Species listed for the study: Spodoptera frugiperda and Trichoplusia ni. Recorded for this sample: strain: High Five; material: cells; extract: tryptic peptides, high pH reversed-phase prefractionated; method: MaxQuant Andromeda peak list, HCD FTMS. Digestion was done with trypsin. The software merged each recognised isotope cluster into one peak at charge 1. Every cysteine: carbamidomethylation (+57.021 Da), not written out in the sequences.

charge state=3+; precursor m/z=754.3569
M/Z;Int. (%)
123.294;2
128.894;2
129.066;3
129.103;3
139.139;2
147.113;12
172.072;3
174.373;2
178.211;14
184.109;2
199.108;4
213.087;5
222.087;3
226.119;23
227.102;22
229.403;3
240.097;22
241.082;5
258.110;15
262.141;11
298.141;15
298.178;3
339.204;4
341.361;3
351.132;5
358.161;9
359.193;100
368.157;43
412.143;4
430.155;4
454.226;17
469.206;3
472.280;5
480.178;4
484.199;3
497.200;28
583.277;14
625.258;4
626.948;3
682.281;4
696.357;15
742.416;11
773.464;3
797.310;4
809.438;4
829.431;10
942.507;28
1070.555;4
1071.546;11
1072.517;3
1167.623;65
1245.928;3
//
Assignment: [-17.0265]-QQQEQGDPEAPQLDELIPDK 99%
Calculated mass: 2260.0495 Da
Precursor mass error: -0.3 ppm
Labelled peaks:
- 147.113: y1+
- 262.141: y2+
- 359.193: y3+
- 472.280: y4+
- 829.431: y7+
- 942.507: y8+
- 1167.623: y10+
- 240.097: b2+
- 368.157: b3+
- 497.200: b4+
- 625.258: b5+
- 682.281: b6+
- 797.310: b7+
- 129.103: y1-H2O+
- 222.087: b2-H2O+
- 351.132: b3-NH3+
- 480.178: b4-NH3+
- 469.206: a4+
- 199.108: int PE-CO
- 213.087: int DP
- 226.119: int PQ
- 227.102: int PE
- 258.110: int QE
- 298.141: int PEA
- 339.204: int PQL
- 358.161: int LDE
- 430.155: int EQGD
- 583.277: int PQLDE
- 696.357: int PQLDEL